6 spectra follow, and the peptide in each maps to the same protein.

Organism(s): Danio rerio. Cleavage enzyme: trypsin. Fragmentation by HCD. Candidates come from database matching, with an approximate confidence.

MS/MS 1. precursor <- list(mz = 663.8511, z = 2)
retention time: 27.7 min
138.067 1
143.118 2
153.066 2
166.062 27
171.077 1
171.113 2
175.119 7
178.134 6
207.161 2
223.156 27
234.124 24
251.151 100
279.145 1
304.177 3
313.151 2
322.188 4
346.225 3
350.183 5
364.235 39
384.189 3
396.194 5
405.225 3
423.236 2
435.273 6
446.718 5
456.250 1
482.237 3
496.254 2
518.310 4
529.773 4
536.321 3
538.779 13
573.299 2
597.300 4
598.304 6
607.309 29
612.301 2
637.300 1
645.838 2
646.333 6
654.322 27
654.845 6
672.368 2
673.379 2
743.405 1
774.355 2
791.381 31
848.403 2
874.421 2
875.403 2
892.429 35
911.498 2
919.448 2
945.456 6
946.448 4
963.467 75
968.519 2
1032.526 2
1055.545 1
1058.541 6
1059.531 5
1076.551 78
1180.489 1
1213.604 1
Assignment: LHLATHGTSSFR (0.99)
Fragment assignments:
y1 175.119
a2 223.156
b2 251.151
y2-H2O 304.177
y2 322.188
b3-H2O 346.225
b3 364.235
y7²⁺ 396.194
internal HLAT 423.236
b4 435.273
y8²⁺ 446.718
y9²⁺ 482.237
y4 496.254
b5-H2O 518.310
y10-H2O²⁺ 529.773
b5 536.321
y10²⁺ 538.779
y5 597.300
y11-H2O²⁺ 598.304
y11²⁺ 607.309
y6-NH3 637.300
y6 654.322
p-H2O²⁺ 654.845
b6 673.379
y7-NH3 774.355
y7 791.381
y8-H2O 874.421
y8-NH3 875.403
y8 892.429
y9-H2O 945.456
y9-NH3 946.448
y9 963.467
y10-H2O 1058.541
y10-NH3 1059.531
y10 1076.551
y11 1213.604

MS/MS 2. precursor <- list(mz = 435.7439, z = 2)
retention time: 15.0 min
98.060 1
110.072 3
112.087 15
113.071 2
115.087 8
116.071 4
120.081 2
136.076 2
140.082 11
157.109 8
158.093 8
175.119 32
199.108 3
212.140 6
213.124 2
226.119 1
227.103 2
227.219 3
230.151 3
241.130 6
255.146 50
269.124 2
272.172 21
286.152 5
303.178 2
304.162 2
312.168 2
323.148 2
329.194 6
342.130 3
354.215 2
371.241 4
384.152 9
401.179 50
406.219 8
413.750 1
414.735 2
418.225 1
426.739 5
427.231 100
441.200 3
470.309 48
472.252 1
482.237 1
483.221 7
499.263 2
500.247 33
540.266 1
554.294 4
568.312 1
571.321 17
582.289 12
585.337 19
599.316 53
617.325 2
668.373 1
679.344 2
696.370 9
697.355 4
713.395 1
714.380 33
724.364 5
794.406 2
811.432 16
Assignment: REDVVPR (0.99)
Fragment assignments:
immonium R-NH3 112.087
y1-H2O 157.109
y1-NH3 158.093
y1 175.119
y2-NH3 255.146
b2-NH3 269.124
y2 272.172
b2 286.152
y3-NH3 354.215
y3 371.241
b3-NH3 384.152
b3 401.179
p-H2O²⁺ 426.739
p-NH3²⁺ 427.231
y4 470.309
a4 472.252
b4-H2O 482.237
b4-NH3 483.221
b4 500.247
y5-NH3 568.312
a5 571.321
b5-NH3 582.289
y5 585.337
b5 599.316
a6 668.373
b6-NH3 679.344
b6 696.370
y6-NH3 697.355
y6 714.380

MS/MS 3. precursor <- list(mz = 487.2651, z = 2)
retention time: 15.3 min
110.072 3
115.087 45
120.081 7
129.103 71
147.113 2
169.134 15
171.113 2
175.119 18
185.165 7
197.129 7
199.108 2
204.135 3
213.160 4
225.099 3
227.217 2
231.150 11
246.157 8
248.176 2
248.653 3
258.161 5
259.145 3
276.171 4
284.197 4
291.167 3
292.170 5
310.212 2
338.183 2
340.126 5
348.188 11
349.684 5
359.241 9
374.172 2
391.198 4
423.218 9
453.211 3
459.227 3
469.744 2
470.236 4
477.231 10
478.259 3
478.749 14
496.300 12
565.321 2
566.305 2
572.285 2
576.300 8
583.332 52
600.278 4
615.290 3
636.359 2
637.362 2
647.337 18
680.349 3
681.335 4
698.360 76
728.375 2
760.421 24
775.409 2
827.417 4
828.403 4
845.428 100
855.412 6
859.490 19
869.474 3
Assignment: KFDSHIAR (0.99)
Fragment assignments:
immonium H 110.072
immonium F 120.081
y1 175.119
internal SH 225.099
y2 246.157
a2 248.176
y4²⁺ 248.653
b2-H2O 258.161
b2-NH3 259.145
b2 276.171
y5²⁺ 292.170
internal SHI 338.183
internal DSH 340.126
y6²⁺ 349.684
y3 359.241
b3-NH3 374.172
b3 391.198
y7²⁺ 423.218
internal DSHI 453.211
p-H2O²⁺ 478.259
p-NH3²⁺ 478.749
y4 496.300
y5-H2O 565.321
y5-NH3 566.305
y5 583.332
b5 615.290
y6-H2O 680.349
y6-NH3 681.335
y6 698.360
b6 728.375
y7-H2O 827.417
y7-NH3 828.403
y7 845.428

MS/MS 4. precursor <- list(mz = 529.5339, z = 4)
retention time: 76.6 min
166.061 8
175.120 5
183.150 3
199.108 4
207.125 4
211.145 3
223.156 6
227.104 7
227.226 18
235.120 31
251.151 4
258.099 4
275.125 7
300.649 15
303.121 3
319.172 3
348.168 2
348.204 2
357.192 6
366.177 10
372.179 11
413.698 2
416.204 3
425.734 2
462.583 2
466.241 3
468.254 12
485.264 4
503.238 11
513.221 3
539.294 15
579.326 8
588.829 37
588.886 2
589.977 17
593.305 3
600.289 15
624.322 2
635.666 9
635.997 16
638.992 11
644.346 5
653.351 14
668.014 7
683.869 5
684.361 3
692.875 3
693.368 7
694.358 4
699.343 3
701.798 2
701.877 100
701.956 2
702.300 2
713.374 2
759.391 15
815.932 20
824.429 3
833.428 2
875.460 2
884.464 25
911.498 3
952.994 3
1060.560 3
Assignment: IPHHIDPEVNLRDLFGSR (0.99)
Fragment assignments:
y1 175.120
a2 183.150
internal PE-CO 199.108
internal PH-CO 207.125
b2 211.145
internal HI-CO 223.156
internal PE 227.104
internal PH 235.120
internal HI 251.151
internal HH 275.125
y3 319.172
b3 348.204
b6²⁺ 357.192
internal HID 366.177
internal PHH 372.179
y7²⁺ 425.734
y4 466.241
y12³⁺ 468.254
b4 485.264
internal HHID 503.238
y9²⁺ 539.294
y5 579.326
y10²⁺ 588.829
y15³⁺ 589.977
internal PHHID 600.289
y16³⁺ 635.666
y16³⁺+i 635.997
y11-H2O²⁺ 644.346
y11²⁺ 653.351
y17³⁺ 668.014
y12-H2O²⁺ 692.875
y12-NH3²⁺ 693.368
y6 694.358
y12²⁺ 701.877
b6 713.374
y13²⁺ 759.391
y14²⁺ 815.932
y7-NH3 833.428
y15-H2O²⁺ 875.460
y15²⁺ 884.464
y16²⁺ 952.994
y9-NH3 1060.560

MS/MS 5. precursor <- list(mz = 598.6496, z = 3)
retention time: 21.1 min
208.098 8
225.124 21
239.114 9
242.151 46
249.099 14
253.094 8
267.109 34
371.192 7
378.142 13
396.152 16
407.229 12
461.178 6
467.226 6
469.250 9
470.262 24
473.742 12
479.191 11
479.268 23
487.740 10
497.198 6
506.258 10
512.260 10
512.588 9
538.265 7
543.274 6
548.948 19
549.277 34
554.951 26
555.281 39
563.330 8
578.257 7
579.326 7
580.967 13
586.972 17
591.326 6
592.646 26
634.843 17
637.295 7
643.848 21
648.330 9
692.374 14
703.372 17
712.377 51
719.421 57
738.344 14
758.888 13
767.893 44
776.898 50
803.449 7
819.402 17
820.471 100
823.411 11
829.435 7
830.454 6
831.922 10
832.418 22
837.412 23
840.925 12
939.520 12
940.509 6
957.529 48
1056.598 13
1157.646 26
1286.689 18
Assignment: LQEHETVHTGVRPYK (0.99)
Fragment assignments:
b2-NH3 225.124
internal HT 239.114
b2 242.151
internal EH-H2O 249.099
internal EH 267.109
b3 371.192
internal EHE-H2O 378.142
internal EHE 396.152
y3 407.229
internal HETV 467.226
y8-H2O²⁺ 470.262
y8²⁺ 479.268
b8²⁺ 487.740
internal EHET 497.198
b9²⁺ 538.265
y4 563.330
y10²⁺ 579.326
p-H2O³⁺ 592.646
y11-H2O²⁺ 634.843
b5 637.295
y11²⁺ 643.848
y12-H2O²⁺ 703.372
y12²⁺ 712.377
y6 719.421
b6 738.344
y13-H2O²⁺ 767.893
y13²⁺ 776.898
y7-NH3 803.449
b7-H2O 819.402
y7 820.471
y14-H2O²⁺ 831.922
y14-NH3²⁺ 832.418
b7 837.412
y14²⁺ 840.925
y8-H2O 939.520
y8-NH3 940.509
y8 957.529
y9 1056.598
y10 1157.646
y11 1286.689

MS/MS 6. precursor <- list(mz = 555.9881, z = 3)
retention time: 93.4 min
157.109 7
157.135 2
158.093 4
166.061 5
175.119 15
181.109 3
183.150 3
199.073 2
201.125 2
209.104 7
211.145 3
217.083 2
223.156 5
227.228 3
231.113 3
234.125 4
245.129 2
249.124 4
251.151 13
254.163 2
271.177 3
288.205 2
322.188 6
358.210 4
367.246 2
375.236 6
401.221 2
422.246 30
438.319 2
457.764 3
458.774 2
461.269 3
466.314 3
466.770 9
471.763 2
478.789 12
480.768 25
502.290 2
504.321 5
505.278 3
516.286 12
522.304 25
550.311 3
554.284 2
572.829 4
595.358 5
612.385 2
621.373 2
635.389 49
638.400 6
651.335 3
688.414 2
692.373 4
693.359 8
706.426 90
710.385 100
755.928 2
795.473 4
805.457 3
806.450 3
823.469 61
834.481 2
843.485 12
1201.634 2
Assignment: RPLVEDLHALFSLR (0.99)
Fragment assignments:
y1-H2O 157.109
y1-NH3 158.093
y1 175.119
internal HA-CO 181.109
internal PL-CO 183.150
internal SL 201.125
internal HA 209.104
internal PL 211.145
internal LH-CO 223.156
internal LH 251.151
b2 254.163
y2-NH3 271.177
y2 288.205
internal LHA 322.188
y3-NH3 358.210
b3 367.246
y3 375.236
y7²⁺ 422.246
a4 438.319
b4 466.314
b8-H2O²⁺ 471.763
y8²⁺ 478.789
b8²⁺ 480.768
y4-NH3 505.278
b9²⁺ 516.286
y4 522.304
p-NH3³⁺ 550.311
internal PLVED 554.284
b10²⁺ 572.829
b5 595.358
y5 635.389
y6-H2O 688.414
b6-H2O 692.373
b6-NH3 693.359
y6 706.426
b6 710.385
a7 795.473
b7-H2O 805.457
b7-NH3 806.450
b7 823.469
y7 843.485

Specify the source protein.
Wilms tumor protein homolog (42sp43, A0A8M1NDU3).

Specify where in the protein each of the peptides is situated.
REDVVPR (8-14), LQEHETVHTGVRPYK (35-49), LHLATHGTSSFR (129-140), KFDSHIAR (149-156), RPLVEDLHALFSLR (306-319), IPHHIDPEVNLRDLFGSR (341-358).

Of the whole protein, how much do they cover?
Of the 366 residues in the protein, the peptides cover 74, or 20%.